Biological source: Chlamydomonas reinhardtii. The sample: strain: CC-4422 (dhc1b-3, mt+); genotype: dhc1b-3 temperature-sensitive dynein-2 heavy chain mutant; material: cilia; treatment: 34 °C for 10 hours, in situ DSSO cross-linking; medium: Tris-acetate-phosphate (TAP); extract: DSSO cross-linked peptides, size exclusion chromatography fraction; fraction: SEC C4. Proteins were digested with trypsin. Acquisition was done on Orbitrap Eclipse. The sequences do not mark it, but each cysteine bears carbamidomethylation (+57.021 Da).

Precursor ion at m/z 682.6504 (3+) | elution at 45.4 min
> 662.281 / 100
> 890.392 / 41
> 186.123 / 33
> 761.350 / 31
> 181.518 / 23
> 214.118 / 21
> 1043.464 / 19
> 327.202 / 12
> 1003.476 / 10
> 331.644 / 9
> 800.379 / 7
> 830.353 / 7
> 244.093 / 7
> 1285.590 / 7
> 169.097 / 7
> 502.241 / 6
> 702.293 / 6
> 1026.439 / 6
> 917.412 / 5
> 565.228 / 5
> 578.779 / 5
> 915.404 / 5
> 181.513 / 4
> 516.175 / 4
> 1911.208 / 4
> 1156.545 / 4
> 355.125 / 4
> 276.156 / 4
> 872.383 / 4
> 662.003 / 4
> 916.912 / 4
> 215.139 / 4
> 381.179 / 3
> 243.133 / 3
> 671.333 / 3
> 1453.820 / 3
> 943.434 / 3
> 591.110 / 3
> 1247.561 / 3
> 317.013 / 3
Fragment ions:
276.156  y(2) +EK
565.228  y(4) +CE
662.281  y(5) +P
331.644  y(5)^2
761.350  y(6) +V
381.179  y(6)^2
890.392  y(7) +E
1003.476  y(8) +I
502.241  y(8)^2
916.912  y(15)^2
214.118  b(2) +NV
327.202  b(3) +L
671.333  b(6) +TDQ
800.379  b(7) +E
915.404  b(8) +D
1043.464  b(9) +Q
1156.545  b(10) +I
1285.590  b(11) +E
872.383  y(7)-H2O
1026.439  b(9)-NH3
186.123  a(2)
215.139  int. LT
243.133  int. IE
244.093  int. DQ
516.175  int. PCEE
917.412  y(15)^2+i
Sequences that fit:
  NVLTDQEDQIEVPCEEK (0.99)
Modifications: only the fixed ones | Chemical formula: C84H136N22O35S | Error: +1.7 ppm | Share of listed intensity explained: 82% | Bond coverage: 11 of 16 | Protein: Cytochrome b5 domain-containing protein 1 (CHLRE_09g403200v5, A0A2K3DCN8) | Residues: 134-150 | Species: Chlamydomonas reinhardtii